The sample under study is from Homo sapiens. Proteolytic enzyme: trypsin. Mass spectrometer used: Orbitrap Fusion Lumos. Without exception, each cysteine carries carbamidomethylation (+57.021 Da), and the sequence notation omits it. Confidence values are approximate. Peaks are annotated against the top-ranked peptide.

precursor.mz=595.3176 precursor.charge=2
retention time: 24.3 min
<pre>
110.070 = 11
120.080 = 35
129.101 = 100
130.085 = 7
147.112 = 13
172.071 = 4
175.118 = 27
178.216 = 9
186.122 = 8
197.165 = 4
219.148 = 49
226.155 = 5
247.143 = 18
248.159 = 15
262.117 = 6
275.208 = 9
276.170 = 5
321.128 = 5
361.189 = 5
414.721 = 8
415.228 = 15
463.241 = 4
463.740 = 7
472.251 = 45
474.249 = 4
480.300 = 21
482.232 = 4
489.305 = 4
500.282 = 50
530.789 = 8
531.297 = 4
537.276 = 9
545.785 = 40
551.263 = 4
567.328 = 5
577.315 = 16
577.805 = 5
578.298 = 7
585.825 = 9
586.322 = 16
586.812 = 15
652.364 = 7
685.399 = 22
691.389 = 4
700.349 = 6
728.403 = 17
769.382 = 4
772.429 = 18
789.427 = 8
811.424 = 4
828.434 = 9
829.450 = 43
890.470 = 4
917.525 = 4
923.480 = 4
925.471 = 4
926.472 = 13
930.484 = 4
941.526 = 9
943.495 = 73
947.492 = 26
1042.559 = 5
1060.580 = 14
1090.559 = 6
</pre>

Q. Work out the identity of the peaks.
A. 175.118: y1 | 500.282: y4 | 685.399: y6 | 772.429: y7 | 829.450: y8 | 415.228: y8^2 | 943.495: y9 | 472.251: y9^2 | 1090.559: y10 | 545.785: y10^2 | 247.143: b2 | 361.189: b3 | 926.472: y9-NH3 | 463.241: y9-H2O^2 | 463.740: y9-NH3^2 | 537.276: y10-NH3^2 | 219.148: a2 | 172.071: internal NG | 186.122: internal GK | 226.155: internal KP | 262.117: internal FN | 120.080: immonium F

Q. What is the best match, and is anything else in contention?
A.
1. VFNGSGKPIDR (0.99)

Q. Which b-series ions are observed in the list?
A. b2 and b3.

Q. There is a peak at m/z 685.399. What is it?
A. m/z 685.399 is identified as y6, representing the last 6 residues (GKPIDR), charge 1+.

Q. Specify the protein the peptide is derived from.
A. V-type proton ATPase subunit B, brain isoform (ATP6V1B2, P21281), residues 131 to 141.